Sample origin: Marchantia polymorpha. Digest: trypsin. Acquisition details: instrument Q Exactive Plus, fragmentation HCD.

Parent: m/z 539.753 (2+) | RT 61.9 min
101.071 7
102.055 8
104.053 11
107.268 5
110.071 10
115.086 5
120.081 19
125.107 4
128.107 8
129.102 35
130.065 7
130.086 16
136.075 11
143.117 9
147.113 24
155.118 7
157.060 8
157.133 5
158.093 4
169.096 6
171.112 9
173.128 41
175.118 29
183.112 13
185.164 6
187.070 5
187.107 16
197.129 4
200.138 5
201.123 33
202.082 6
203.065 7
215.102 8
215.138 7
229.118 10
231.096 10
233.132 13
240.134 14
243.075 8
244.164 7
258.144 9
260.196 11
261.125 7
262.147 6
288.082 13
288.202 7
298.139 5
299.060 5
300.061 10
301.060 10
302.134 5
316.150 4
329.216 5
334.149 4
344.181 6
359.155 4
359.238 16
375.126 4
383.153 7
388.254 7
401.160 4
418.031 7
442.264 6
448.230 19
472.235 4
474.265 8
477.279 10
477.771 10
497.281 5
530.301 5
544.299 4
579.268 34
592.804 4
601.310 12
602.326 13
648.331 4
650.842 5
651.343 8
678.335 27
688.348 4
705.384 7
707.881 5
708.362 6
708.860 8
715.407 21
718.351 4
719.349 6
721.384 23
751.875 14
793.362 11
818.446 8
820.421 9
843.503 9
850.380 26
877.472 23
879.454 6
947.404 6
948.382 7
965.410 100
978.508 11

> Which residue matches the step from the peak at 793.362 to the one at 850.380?
The difference is 57.018, which corresponds to glycine (G), residue mass 57.021.

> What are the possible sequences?
LN(deam)GDVMWSR
Conf.: 99%
Close rivals: n/a

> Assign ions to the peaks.
175.118 [y1] | 262.147 [y2] | 448.230 [y3] | 579.268 [y4] | 678.335 [y5] | 793.362 [y6] | 850.380 [y7] | 965.410 [y8] | 229.118 [b2] | 158.093 [y1-NH3] | 947.404 [y8-H2O] | 948.382 [y8-NH3] | 383.153 [b4-H2O] | 201.123 [a2] | 258.144 [a3] | 288.082 [int(N(deam)GD)] | 104.053 [M immonium]

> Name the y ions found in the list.
y1, y2, y3, y4, y5, y6, y7 and y8.

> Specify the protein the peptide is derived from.
RRM domain-containing protein (AXG93_2016s1180, A0A176VWD4), residues 278 to 286 (not unique: other genes encoding it, 1).